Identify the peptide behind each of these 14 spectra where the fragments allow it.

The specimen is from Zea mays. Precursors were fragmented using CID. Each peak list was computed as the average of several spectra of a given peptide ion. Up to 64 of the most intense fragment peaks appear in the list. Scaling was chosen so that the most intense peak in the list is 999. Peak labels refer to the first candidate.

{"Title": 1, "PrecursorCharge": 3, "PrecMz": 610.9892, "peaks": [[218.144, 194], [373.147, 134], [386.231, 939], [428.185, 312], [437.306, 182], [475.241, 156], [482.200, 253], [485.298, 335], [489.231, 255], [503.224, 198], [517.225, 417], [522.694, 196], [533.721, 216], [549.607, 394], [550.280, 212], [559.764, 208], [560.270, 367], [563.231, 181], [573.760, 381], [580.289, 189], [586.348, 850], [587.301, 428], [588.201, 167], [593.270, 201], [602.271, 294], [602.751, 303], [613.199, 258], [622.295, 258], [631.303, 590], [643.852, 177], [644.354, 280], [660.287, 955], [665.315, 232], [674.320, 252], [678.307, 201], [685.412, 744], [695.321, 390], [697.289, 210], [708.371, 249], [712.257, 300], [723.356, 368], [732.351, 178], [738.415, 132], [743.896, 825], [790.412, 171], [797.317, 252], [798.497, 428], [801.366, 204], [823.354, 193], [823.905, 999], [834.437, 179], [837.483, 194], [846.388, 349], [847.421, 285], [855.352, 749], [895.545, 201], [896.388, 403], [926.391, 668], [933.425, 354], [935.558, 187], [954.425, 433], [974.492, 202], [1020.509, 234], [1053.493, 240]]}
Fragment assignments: 218.14 [y2 +AK], 386.23 [y4 +PA], 485.30 [y5 +V], 586.35 [y6 +T], 685.41 [y7 +V], 798.50 [y8 +L], 935.56 [y9 +H], 643.85 [y12++ +HN[+0.9840]V], 708.37 [y13++ +E], 743.90 [y14++ +A], 823.91 [y15++ +C[+57.0215]], 549.61 [y15+++], 587.30 [y16+++ +L], 797.32 [b7], 896.39 [b8 +V], 517.23 [b9++ +H], 573.76 [b10++ +L], 723.36 [b13++ +VTV], 665.32 [b12-NH3++], 644.35 [y12++ isotope]
Best match: ALC[+57.0215]AEHN[+0.9840]VHLVTVPAAK (confidence 99%)
Modifications: carbamidomethylation on C3 and deamidation on N7 | Molecular formula: C80H131N23O24S | Theoretical neutral mass: 1829.9458 Da

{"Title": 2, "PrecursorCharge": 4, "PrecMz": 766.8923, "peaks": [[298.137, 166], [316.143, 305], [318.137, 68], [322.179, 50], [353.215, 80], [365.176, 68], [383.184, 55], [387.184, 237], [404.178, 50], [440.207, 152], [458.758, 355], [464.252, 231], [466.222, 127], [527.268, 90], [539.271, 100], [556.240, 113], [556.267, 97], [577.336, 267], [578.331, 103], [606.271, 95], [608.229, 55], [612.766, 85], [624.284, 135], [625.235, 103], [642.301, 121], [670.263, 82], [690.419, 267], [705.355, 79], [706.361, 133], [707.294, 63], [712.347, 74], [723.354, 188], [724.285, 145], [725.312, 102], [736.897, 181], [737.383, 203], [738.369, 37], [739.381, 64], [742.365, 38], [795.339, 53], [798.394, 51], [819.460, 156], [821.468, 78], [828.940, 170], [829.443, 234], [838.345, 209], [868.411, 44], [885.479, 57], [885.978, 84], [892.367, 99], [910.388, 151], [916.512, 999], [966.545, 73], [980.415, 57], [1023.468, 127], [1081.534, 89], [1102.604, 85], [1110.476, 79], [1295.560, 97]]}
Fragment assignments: 322.18 [y2 +FR], 464.25 [y4 +AA], 577.34 [y5 +L], 690.42 [y6 +L], 819.46 [y7 +E], 916.51 [y8 +P], 458.76 [y8++], 1102.60 [y10 +SV], 736.90 [y14++], 828.94 [y16++ +PS], 885.48 [y17++ +L], 316.14 [b3 +DSL], 387.18 [b4 +A], 1110.48 [b11], 1295.56 [b13 +NA], 298.14 [b3-H2O], 466.22 [b5-H2O], 353.22 [int(LAPA)], 383.18 [int(PSPT)], 625.24 [int(PAPEDD)], 670.26 [int(PEDDVN)], 578.33 [y5 isotope], 829.44 [y16++ isotope], 885.98 [y17++ isotope]
Best match: DSLAPAPEDDVNALPSPTTASVPELLAAFR (confidence 90%)
Modifications: none | Molecular formula: C135H214N34O47 | Theoretical neutral mass: 3063.5401 Da

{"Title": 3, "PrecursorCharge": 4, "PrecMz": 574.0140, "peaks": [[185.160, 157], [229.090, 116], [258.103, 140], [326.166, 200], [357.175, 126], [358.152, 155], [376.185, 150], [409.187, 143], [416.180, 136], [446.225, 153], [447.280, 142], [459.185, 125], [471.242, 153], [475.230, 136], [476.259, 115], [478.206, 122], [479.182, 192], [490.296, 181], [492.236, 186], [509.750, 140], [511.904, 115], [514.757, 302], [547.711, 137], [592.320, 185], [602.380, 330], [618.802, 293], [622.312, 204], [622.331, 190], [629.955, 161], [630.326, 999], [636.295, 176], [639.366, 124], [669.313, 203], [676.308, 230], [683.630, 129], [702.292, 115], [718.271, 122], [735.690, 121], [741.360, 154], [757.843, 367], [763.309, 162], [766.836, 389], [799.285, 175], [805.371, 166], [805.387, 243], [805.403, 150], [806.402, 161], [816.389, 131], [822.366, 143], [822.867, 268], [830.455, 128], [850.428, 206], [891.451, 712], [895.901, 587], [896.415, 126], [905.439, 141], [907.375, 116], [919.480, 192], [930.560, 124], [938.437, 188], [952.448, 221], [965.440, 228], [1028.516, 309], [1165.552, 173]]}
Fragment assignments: 891.45 [y9], 446.23 [y9++], 1028.52 [y10 +H], 514.76 [y10++], 1165.55 [y11 +H], 618.80 [y12++ +A], 676.31 [y13++ +D], 757.84 [y14++ +Y], 822.37 [y15++ +E], 895.90 [y16++ +F], 952.45 [y17++ +I], 478.21 [int(GC[+57.0215]IF)], 822.87 [y15++ isotope], 896.42 [y16++ isotope]
Best match: ATGC[+57.0215]IFEYDAHHPEGSGIGFK (confidence 99%)
Modifications: carbamidomethylation on C4 | Molecular formula: C102H145N27O32S | Theoretical neutral mass: 2292.0270 Da

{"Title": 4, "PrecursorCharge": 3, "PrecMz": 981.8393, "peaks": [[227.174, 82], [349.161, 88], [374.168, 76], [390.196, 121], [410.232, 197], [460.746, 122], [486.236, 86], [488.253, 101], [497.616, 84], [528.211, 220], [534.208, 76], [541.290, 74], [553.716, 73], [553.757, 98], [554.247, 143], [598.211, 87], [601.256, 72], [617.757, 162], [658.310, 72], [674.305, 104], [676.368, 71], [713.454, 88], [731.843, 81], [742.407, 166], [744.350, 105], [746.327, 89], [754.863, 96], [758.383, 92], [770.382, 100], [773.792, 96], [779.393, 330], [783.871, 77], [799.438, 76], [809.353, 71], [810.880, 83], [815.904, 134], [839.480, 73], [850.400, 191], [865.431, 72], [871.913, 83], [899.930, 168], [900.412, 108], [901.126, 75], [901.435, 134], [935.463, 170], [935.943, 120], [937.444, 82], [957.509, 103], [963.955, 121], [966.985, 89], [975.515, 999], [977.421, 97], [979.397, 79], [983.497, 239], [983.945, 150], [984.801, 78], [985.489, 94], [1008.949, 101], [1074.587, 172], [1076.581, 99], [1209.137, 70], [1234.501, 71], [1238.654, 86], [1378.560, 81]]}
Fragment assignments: 779.39 [y7], 390.20 [y7++], 975.52 [y9 +PV], 488.25 [y9++], 1074.59 [y10 +V], 742.41 [y15++], 901.13 [y26+++], 528.21 [b6], 977.42 [b10], 1234.50 [b12 +EQ], 957.51 [y9-H2O], 598.21 [b7-NH3], 410.23 [int(PAAVA)]
Best match: AGNPMGSYAQEQILPAAVAVPVPPSVDHK (confidence 90%)
Modifications: none | Molecular formula: C131H207N35O40S | Theoretical neutral mass: 2942.4960 Da

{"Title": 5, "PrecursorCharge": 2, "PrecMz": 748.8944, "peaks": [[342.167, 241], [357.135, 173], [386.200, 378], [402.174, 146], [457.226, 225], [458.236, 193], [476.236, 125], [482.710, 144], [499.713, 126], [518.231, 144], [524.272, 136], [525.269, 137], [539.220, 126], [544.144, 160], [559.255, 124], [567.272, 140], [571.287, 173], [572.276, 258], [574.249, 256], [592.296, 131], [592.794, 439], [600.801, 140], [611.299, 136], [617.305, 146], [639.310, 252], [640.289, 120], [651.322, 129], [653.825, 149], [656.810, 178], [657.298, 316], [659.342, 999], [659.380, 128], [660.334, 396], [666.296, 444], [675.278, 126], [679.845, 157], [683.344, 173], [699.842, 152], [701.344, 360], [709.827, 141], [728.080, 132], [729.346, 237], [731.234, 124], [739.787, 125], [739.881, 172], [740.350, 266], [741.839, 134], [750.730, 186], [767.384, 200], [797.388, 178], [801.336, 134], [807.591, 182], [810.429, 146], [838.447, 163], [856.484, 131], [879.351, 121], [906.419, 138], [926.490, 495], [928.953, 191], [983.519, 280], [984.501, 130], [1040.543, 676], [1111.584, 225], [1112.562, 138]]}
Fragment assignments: 659.34 [y7], 926.49 [y10 +PAV], 983.52 [y11 +G], 1040.54 [y12 +G], 1111.58 [y13 +A], 386.20 [b5], 457.23 [b6 +A], 571.29 [b8 +GG], 838.45 [b11 +PAV], 653.83 [y16-H2O++], 810.43 [a11], 739.88 [parent-H2O++], 740.35 [parent-NH3++], 660.33 [y7 isotope]
Best match: ATAAAAGGPAVPASSAAR (confidence 90%)
Modifications: none | Molecular formula: C62H105N21O22 | Theoretical neutral mass: 1495.7743 Da

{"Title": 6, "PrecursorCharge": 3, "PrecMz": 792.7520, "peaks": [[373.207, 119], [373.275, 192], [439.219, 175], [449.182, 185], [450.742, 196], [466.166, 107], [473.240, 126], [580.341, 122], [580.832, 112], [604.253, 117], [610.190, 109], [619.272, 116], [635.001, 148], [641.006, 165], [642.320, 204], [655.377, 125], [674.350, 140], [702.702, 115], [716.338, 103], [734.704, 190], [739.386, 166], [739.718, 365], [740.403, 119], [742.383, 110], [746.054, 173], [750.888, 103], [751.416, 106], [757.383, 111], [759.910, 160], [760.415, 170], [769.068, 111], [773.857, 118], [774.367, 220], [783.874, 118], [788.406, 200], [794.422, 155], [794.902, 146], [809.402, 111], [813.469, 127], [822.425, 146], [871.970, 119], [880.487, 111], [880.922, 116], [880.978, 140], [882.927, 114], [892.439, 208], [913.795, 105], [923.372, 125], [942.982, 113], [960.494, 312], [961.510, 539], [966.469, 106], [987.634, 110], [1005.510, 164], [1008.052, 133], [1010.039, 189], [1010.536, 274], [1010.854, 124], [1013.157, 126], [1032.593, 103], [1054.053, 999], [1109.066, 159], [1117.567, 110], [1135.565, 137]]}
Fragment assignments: 373.28 [y3 +LLK], 987.63 [y8], 580.34 [y10++ +GD], 759.91 [y13++ +EMV], 880.49 [y15++ +QI], 960.49 [y16++ +C[+57.0215]], 1010.04 [y17++ +V], 702.70 [y18+++ +S], 1117.57 [y19++ +Q], 769.07 [y20+++ +A], 750.89 [y13-H2O++], 751.42 [y13-NH3++], 871.97 [y15-NH3++], 1109.07 [y19-NH3++], 439.22 [b5-H2O], 760.42 [y13++ isotope], 880.98 [y15++ isotope], 1010.54 [y17++ isotope]
Best match: AAQSVC[+57.0215]QIEMVGDRPYVVLLK (confidence 90%)
Modifications: carbamidomethylation on C6 | Molecular formula: C104H174N28O31S2 | Theoretical neutral mass: 2375.2341 Da

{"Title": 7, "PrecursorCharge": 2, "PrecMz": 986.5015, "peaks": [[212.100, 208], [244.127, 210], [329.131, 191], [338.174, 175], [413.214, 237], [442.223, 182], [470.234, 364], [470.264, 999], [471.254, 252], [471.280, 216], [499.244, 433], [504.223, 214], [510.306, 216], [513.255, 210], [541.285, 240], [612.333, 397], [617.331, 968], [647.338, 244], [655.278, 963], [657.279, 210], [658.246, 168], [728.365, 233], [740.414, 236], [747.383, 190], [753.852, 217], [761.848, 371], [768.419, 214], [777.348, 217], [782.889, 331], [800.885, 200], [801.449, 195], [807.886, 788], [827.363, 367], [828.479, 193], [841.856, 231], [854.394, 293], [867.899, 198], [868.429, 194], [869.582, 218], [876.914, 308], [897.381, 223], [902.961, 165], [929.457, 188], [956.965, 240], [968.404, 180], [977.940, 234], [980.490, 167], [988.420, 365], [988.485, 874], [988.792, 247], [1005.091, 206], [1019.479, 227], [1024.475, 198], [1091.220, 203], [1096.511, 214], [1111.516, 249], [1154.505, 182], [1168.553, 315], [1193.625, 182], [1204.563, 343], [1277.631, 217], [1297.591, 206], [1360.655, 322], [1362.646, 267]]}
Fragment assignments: 470.26 [y4], 617.33 [y5 +F], 801.45 [y7 +AL], 1204.56 [y10 +C[+57.0215]NE], 1360.66 [y12 +GV], 499.24 [b6], 612.33 [b7 +L], 768.42 [b9 +GV], 728.37 [y13-H2O++], 1024.48 [b11-H2O], 1154.51 [b12-NH3], 471.25 [a6], 740.41 [a9]
Best match: AADAVALGVC[+57.0215]NEALFPTPR (confidence 90%)
Modifications: carbamidomethylation on C10 | Molecular formula: C86H138N24O27S | Theoretical neutral mass: 1970.9884 Da

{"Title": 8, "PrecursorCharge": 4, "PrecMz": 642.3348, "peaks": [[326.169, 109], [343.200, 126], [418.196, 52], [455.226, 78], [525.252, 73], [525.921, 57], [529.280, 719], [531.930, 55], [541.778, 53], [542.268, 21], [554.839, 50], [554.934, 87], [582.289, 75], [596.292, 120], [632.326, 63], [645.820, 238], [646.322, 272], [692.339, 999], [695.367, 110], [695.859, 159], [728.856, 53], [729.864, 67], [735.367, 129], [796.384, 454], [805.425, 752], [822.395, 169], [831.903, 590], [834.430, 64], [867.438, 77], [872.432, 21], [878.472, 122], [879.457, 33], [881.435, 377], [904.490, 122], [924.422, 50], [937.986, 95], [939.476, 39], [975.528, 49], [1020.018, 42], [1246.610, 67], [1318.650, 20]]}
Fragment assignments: 343.20 [y3 +APR], 529.28 [y4 +W], 692.34 [y5 +Y], 805.43 [y6 +L], 904.49 [y7 +V], 975.53 [y8 +A], 924.42 [b10], 596.29 [b13++ +PVA], 645.82 [b14++ +V], 695.37 [b15++ +V], 796.38 [b17++ +SD], 831.90 [b18++ +A], 554.93 [b18+++], 881.44 [b19++ +V], 937.99 [b20++ +L], 326.17 [y3-NH3], 729.86 [b16-H2O++], 872.43 [b19-H2O++], 646.32 [b14++ isotope], 695.86 [b15++ isotope]
Best match: AHHHGGGGGRPVAVVSDAVLYWAPR (confidence 90%)
Modifications: none | Molecular formula: C115H172N38O30 | Theoretical neutral mass: 2565.3102 Da

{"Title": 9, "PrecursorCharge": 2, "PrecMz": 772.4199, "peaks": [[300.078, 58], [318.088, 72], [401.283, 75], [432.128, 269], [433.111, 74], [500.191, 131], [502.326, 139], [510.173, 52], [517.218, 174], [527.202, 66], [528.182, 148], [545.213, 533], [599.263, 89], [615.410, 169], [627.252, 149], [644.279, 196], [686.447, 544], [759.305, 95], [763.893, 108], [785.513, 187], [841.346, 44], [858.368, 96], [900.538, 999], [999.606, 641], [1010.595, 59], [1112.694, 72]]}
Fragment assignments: 401.28 [y3 +IIR], 502.33 [y4 +T], 615.41 [y5 +L], 686.45 [y6 +A], 785.51 [y7 +V], 900.54 [y8 +D], 999.61 [y9 +V], 1112.69 [y10 +L], 318.09 [b3 +DSD], 432.13 [b4 +N], 545.21 [b5 +L], 644.28 [b6 +V], 759.31 [b7 +D], 858.37 [b8 +V], 300.08 [b3-H2O], 527.20 [b5-H2O], 528.18 [b5-NH3], 627.25 [b6-NH3], 841.35 [b8-NH3], 517.22 [a5], 763.89 [parent-NH3++]
Best match: DSDNLVDVALTIIR (confidence 99%)
Modifications: none | Molecular formula: C66H114N18O24 | Theoretical neutral mass: 1542.8253 Da

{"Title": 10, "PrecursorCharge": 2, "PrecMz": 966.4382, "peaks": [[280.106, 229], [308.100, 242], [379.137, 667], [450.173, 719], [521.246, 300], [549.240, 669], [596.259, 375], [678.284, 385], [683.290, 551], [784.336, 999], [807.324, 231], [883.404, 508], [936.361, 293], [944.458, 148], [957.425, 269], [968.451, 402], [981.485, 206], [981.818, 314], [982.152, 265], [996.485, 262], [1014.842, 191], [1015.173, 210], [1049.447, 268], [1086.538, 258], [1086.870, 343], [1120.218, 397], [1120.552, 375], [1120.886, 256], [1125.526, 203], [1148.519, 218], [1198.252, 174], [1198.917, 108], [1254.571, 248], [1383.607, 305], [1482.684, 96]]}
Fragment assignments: 596.26 [y5], 683.29 [y6 +S], 784.34 [y7 +T], 883.40 [y8 +V], 996.49 [y9 +L], 1125.53 [y10 +E], 1254.57 [y11 +E], 1383.61 [y12 +E], 1482.68 [y13 +V], 308.10 [b2 +C[+57.0215]F], 379.14 [b3 +A], 450.17 [b4 +A], 549.24 [b5 +V], 678.28 [b6 +E], 807.32 [b7 +E], 936.36 [b8 +E], 1049.45 [b9 +L], 1148.52 [b10 +V], 280.11 [a2], 521.25 [a5], 957.43 [parent-H2O++]
Best match: C[+57.0215]FAAVEEELVTSGYDNK (confidence 99%)
Modifications: carbamidomethylation on C1 | Molecular formula: C83H126N20O31S | Theoretical neutral mass: 1930.8619 Da

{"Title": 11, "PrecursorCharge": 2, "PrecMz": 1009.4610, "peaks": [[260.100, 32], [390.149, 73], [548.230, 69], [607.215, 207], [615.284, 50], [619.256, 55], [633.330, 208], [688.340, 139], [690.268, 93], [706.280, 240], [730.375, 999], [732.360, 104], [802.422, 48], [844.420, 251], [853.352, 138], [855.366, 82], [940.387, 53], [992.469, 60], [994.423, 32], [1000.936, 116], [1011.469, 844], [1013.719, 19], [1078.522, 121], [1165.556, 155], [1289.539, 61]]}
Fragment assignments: 633.33 [y5], 730.38 [y6 +P], 844.42 [y7 +N], 1078.52 [y9 +SF], 1165.56 [y10 +S], 260.10 [b2 +C[+57.0215]V], 607.22 [b5 +ESM], 706.28 [b6 +V], 853.35 [b7 +F], 940.39 [b8 +S], 1000.94 [parent-NH3++]
Best match: C[+57.0215]VESMVFSSFNPPPTYR (confidence 99%)
Modifications: carbamidomethylation on C1 | Molecular formula: C90H132N22O27S2 | Theoretical neutral mass: 2016.9074 Da

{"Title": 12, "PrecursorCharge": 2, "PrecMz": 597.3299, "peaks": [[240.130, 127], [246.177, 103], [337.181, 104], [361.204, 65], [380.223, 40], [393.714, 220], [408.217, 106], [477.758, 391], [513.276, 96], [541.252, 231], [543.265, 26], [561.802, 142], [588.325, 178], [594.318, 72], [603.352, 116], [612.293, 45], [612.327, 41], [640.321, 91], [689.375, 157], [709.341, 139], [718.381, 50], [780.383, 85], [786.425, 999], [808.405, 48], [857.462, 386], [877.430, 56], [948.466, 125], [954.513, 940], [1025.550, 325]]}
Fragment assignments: 246.18 [y2 +VK], 361.20 [y3 +D], 588.33 [y6 +GAV], 689.38 [y7 +T], 786.43 [y8 +P], 393.71 [y8++], 857.46 [y9 +A], 954.51 [y10 +P], 477.76 [y10++], 1025.55 [y11 +A], 513.28 [y11++], 561.80 [y12++ +P], 240.13 [b3 +APA], 337.18 [b4 +P], 408.22 [b5 +A], 948.47 [b11], 380.22 [a5], 541.25 [int(PTGAVD)]
Best match: APAPAPTGAVDVK (confidence 99%)
Modifications: none | Molecular formula: C53H88N14O17 | Theoretical neutral mass: 1192.6452 Da

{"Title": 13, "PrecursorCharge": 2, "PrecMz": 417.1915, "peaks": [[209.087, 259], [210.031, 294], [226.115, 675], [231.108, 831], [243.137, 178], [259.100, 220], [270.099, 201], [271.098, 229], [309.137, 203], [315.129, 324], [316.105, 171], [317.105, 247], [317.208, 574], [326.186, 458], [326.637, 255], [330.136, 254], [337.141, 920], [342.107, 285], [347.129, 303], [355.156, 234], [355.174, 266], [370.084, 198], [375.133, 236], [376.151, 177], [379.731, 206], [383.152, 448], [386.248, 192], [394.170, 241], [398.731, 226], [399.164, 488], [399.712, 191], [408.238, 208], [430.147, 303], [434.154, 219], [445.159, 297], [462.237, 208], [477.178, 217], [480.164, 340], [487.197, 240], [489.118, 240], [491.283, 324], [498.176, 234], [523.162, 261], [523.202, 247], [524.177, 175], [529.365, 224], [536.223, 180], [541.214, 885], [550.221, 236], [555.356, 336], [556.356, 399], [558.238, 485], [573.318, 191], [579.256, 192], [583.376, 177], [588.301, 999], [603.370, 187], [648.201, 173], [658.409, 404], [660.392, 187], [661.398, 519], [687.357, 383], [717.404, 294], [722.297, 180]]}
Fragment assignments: no assignments
Best match: C[+57.0215]C[+57.0215]PLAGR (confidence 60%); other (confidence 40%)

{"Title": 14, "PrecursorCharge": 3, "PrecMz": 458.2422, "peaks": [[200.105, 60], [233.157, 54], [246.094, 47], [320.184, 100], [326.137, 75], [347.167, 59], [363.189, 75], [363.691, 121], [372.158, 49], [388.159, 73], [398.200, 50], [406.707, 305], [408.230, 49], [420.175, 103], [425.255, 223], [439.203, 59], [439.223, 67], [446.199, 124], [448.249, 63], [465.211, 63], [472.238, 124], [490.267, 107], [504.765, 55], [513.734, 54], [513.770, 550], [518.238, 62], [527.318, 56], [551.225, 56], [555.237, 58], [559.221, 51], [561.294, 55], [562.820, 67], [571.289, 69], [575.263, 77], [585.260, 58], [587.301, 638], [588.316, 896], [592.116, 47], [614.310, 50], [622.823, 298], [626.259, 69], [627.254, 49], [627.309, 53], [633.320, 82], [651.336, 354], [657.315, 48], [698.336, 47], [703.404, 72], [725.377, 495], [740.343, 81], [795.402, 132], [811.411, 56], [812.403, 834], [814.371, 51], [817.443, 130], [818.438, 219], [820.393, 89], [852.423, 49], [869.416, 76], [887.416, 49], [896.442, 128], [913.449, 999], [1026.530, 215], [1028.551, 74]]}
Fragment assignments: 425.26 [y3 +HLR], 588.32 [y4 +Y], 725.38 [y5 +H], 363.19 [y5++], 812.40 [y6 +S], 406.71 [y6++], 913.45 [y7 +T], 1026.53 [y8 +I], 513.77 [y8++], 587.30 [y9++ +F], 622.82 [y10++ +A], 651.34 [y11++ +G], 347.17 [b4], 561.29 [b6 +IT], 408.23 [y3-NH3], 571.29 [y4-NH3], 504.77 [y8-H2O++], 614.31 [y10-NH3++], 326.14 [int(TSH)], 388.16 [int(SHY)], 439.22 [int(ITSH)]
Best match: AGAFITSHYHLR (confidence 99%)
Modifications: none | Molecular formula: C63H93N19O16 | Theoretical neutral mass: 1371.7048 Da